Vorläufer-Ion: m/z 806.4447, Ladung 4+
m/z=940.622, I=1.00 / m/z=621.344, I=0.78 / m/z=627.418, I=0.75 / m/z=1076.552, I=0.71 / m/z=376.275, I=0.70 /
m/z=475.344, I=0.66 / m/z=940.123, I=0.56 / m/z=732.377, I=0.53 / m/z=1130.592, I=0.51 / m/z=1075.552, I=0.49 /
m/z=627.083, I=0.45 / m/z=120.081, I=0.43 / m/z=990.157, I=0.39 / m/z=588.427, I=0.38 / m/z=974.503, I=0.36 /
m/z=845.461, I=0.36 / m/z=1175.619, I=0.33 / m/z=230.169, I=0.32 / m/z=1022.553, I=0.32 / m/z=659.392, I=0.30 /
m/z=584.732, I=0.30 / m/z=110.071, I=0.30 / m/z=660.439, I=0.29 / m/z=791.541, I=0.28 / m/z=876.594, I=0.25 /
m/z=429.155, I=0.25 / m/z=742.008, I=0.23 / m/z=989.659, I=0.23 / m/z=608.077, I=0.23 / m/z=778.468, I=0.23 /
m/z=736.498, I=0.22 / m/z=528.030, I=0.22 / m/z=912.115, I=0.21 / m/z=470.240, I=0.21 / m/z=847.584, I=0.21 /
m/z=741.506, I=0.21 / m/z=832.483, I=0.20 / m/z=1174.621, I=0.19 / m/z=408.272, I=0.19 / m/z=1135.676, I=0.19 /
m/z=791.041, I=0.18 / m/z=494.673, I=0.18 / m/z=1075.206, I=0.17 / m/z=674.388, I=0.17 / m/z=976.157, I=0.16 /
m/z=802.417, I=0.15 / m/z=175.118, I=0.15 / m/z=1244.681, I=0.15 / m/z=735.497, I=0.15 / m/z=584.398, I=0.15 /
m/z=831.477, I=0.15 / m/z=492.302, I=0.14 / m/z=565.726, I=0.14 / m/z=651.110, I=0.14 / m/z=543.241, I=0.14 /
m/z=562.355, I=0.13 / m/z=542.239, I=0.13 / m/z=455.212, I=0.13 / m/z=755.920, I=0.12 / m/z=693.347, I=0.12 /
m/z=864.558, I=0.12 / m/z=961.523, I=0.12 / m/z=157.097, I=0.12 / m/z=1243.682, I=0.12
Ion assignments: y1+ = 175.12; b3++ = 408.27; b8++ = 674.39; b9++ = 755.92; b18+++ = 845.46; imm(F) = 120.08; tag ion = 230.17
Putative IDs:
1. [+229.1629]-LK[+229.1629]DFNVGDYIEAVLDRNLAENISR (60%)

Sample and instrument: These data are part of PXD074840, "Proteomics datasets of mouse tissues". In terms of species, the sample is from Mus musculus. Digestion enzyme: trypsin. Note that the data were acquired on Orbitrap Exploris 240 with HCD fragmentation.